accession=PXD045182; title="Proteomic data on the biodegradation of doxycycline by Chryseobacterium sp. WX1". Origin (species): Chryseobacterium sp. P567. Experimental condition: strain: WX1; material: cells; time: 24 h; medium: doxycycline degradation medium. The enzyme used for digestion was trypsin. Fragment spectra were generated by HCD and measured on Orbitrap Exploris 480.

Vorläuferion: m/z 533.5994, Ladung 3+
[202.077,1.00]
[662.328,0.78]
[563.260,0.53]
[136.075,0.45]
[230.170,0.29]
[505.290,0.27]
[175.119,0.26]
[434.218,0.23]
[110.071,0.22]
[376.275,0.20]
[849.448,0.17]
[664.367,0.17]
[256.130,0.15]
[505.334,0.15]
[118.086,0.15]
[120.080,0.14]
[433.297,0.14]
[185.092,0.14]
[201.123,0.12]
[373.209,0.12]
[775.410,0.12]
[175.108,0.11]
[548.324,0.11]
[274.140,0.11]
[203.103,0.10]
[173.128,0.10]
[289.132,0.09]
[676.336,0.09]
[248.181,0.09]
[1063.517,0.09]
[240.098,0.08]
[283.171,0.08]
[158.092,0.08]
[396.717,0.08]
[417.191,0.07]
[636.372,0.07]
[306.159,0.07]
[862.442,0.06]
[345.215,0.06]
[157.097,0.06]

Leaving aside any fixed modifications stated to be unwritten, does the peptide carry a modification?
The answer is no.

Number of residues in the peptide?
Residues: 15.

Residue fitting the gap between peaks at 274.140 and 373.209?
Spacing 99.069 -> valine (V), residue mass 99.068.

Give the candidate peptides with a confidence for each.
TTAVYGGSSIVEQMR
Confidence: confident, 99%

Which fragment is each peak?
175.119: y1
306.159: y2
434.218: y3
563.260: y4
662.328: y5
775.410: y6
862.442: y7
1063.517: y10
203.103: b2
274.140: b3
373.209: b4
158.092: y1-17
289.132: y2-17
417.191: y3-17
185.092: b2-18
256.130: b3-18
175.108: a2
345.215: a4
173.128: int. SI-28
201.123: int. SI
136.075: immonium Y

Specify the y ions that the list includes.
y1, y2, y3, y4, y5, y6, y7 and y10.

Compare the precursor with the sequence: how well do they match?
Error in ppm: -0.4 (calculated m/z 533.5996).

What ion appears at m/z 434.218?
That peak, m/z 434.218, is y3: the last 3 residues (QMR), charge 1+.